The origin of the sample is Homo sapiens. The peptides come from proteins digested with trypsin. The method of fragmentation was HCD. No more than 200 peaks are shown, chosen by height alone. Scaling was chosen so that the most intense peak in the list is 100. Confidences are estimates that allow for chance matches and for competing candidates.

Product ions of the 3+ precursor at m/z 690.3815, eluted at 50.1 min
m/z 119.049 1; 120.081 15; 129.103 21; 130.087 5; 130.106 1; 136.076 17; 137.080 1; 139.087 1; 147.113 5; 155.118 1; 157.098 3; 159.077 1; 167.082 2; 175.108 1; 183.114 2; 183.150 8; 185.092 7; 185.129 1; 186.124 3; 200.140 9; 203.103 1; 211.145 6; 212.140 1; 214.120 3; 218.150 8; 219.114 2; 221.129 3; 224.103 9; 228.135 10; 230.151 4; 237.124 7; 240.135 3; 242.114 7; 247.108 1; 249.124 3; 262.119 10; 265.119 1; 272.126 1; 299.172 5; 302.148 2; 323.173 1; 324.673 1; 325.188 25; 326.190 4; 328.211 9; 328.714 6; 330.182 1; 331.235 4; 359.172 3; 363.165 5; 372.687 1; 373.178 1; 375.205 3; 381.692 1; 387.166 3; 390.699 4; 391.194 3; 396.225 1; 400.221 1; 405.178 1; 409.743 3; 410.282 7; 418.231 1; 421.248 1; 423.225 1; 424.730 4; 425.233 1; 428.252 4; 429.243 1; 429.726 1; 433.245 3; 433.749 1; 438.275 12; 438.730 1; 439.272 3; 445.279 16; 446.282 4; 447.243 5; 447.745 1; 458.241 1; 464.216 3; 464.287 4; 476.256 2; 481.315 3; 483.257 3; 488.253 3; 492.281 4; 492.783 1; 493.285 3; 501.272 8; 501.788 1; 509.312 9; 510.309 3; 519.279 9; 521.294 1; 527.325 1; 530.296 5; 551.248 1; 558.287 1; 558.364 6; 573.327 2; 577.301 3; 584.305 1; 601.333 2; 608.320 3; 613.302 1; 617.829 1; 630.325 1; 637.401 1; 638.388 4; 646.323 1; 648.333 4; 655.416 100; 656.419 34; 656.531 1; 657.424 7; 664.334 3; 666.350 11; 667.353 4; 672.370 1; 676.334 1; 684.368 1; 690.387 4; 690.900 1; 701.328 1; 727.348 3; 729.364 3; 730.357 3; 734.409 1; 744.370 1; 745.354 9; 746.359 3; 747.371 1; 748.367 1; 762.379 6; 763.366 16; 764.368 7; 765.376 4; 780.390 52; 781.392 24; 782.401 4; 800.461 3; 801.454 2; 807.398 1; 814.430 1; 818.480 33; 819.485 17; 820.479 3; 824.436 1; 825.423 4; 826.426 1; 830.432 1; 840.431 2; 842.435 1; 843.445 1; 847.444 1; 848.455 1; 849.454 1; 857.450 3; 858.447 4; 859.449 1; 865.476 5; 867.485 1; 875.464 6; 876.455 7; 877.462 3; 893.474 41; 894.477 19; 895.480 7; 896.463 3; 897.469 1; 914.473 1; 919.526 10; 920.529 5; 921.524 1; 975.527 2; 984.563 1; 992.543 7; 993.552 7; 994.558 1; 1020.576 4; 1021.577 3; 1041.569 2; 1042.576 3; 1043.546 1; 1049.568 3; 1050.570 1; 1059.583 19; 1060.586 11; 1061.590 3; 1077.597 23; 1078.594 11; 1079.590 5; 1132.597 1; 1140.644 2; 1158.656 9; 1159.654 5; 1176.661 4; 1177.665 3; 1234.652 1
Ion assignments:
147.113,y1
218.150,y2
331.235,y3
445.279,y4
558.364,y5
655.416,y6
328.211,y6++
818.480,y7
409.743,y7++
919.526,y8
1020.576,y9
1077.597,y10
1176.661,y11
230.151,b2
418.231,b4
519.279,b5
666.350,b6
780.390,b7
390.699,b7++
893.474,b8
447.243,b8++
992.543,b9
1049.568,b10
129.103,y1-H2O
130.087,y1-NH3
200.140,y2-H2O
428.252,y4-NH3
638.388,y6-NH3
801.454,y7-NH3
501.788,y9-H2O++
1059.583,y10-H2O
530.296,y10-H2O++
1158.656,y11-H2O
212.140,b2-H2O
299.172,b3-H2O
400.221,b4-H2O
501.272,b5-H2O
648.333,b6-H2O
324.673,b6-H2O++
762.379,b7-H2O
763.366,b7-NH3
381.692,b7-H2O++
875.464,b8-H2O
876.455,b8-NH3
438.730,b8-NH3++
1132.597,b11-H2O
865.476,a8
1021.577,a10
690.387,precursor+++
157.098,int(VG)
159.077,int(GT)
175.108,int(TT-CO)
183.150,int(PI-CO)
185.092,int(TT-H2O)
185.129,int(LA)
203.103,int(TT)
211.145,int(PI)
221.129,int(TF-CO)
228.135,int(NI)
237.124,int(TY-CO)
247.108,int(TY-H2O)
249.124,int(TF)
262.119,int(FN)
265.119,int(TY)
325.188,int(PIN)
363.165,int(TFN)
375.205,int(FNI)
438.275,int(PINL)
464.216,int(TTFN)
488.253,int(YPIN)
509.312,int(PINLA)
120.081,Imm-F
136.076,Imm-Y
130.106,y1-H2O M+1
137.080,Imm-Y M+1
326.190,int(PIN) M+1
328.714,y6++ M+1
446.282,y4 M+1
447.745,b8++ M+1
656.419,y6 M+1
657.424,y6 M+2
667.353,b6 M+1
764.368,b7-NH3 M+1
765.376,b7-NH3 M+2
781.392,b7 M+1
782.401,b7 M+2
819.485,y7 M+1
877.462,b8-NH3 M+1
894.477,b8 M+1
895.480,b8 M+2
920.529,y8 M+1
993.552,b9 M+1
994.558,b9 M+2
1050.570,b10 M+1
1060.586,y10-H2O M+1
1061.590,y10-H2O M+2
1078.594,y10 M+1
1079.590,y10 M+2
1159.654,y11-H2O M+1
1177.665,y11 M+1
Suggested sequence: KTSTTFNIVGTTYPINLAK
Confidence in the match: almost certain
Runners-up: none
Molecular formula: C94H153N23O29; Calculated monoisotopic mass: 2068.1205 Da; Matched intensity: 81%; Protein match: Gamma-aminobutyric acid receptor subunit alpha-3 (GABRA3, P34903); Position in protein: 391-409; Taxon: Homo sapiens; Observed mass: 2068.123 Da; Order taken from the database: K1-T2, S3-T4